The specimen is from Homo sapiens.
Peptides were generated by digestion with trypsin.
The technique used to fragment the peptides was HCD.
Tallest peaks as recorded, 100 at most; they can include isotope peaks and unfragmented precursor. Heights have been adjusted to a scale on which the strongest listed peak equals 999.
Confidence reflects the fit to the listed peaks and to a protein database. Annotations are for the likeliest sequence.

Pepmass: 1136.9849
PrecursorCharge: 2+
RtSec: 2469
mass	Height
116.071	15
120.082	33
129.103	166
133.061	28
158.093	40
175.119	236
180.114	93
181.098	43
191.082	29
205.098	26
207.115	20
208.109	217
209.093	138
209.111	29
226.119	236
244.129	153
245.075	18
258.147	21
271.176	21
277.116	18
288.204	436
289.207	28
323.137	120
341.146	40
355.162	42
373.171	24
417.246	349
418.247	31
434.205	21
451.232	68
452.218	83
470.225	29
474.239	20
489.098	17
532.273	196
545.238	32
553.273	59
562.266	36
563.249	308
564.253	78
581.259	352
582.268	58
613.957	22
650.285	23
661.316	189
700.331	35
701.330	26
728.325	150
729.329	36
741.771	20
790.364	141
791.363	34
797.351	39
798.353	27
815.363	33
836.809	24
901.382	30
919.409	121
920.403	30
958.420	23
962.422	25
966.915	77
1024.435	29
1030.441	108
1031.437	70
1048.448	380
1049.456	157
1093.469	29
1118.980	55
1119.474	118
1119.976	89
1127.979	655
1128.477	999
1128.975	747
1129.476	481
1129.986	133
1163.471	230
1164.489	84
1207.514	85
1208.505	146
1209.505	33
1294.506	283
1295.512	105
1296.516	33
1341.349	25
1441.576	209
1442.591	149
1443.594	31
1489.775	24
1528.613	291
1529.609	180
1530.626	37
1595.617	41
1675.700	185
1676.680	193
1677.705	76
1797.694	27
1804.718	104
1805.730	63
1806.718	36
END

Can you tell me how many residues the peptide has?
The peptide is 18 residues long.

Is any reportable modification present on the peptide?
Negative.

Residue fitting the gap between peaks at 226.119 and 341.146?
Peak-to-peak difference 115.027; matches aspartate (D), residue mass 115.027.

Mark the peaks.
175.119  y1
288.204  y2
417.246  y3
532.273  y4
661.316  y5
790.364  y6
919.409  y7
1048.448  y8
1163.471  y9
1294.506  y10
1441.576  y11
1528.613  y12
1675.700  y13
1804.718  y14
966.915  y15++
1024.435  y16++
226.119  b2
341.146  b3
158.093  y1-NH3
271.176  y2-NH3
901.382  y7-H2O
1030.441  y8-H2O
208.109  b2-H2O
209.093  b2-NH3
323.137  b3-H2O
451.232  b4-H2O
452.218  b4-NH3
581.259  b5-NH3
728.325  b6-NH3
815.363  b7-NH3
962.422  b8-NH3
1093.469  b9-NH3
1207.514  b10-H2O
1208.505  b10-NH3
1595.617  b13-NH3
1127.979  prec-H2O++
1128.477  prec-NH3++
244.129  DK internal
245.075  DE internal
258.147  KE internal
277.116  EF internal
355.162  DKE-H2O internal
373.171  DKE internal
470.225  PDKE internal
120.082  immonium F
209.111  b2-H2O 13C
289.207  y2 13C
418.247  y3 13C
729.329  b6-NH3 13C
791.363  y6 13C
1031.437  y8-H2O 13C
1049.456  y8 13C
1128.975  prec-NH3++ 13C
1129.476  prec-NH3++ 13C2
1129.986  prec-NH3++ 13C3
1209.505  b10-NH3 13C
1295.512  y10 13C
1296.516  y10 13C2
1442.591  y11 13C
1443.594  y11 13C2
1529.609  y12 13C
1530.626  y12 13C2
1805.730  y14 13C

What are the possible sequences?
QPDKEFSFMDEEEEDEIR [high]